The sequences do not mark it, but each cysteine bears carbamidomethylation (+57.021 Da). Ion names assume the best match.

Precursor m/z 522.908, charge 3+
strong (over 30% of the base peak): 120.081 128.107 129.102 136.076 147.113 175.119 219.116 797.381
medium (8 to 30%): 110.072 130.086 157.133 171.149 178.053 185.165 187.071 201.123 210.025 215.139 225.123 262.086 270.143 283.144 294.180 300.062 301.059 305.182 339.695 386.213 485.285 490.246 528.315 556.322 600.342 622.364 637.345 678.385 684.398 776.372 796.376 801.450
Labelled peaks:
110.072,imm(H)
129.102,y1-H2O
130.086,y1-NH3
136.076,imm(Y)
147.113,y1
201.123,y4-NH3 2+
305.182,y3
339.695,y6 2+
490.246,y9 2+
678.385,y6
Rank 1: GHETYGEDPYLTGK - probable, 90%
Modifications: none
Molecular formula: C69H99N17O25
Observed mass: 1565.702 Da

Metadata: For digestion, trypsin was used.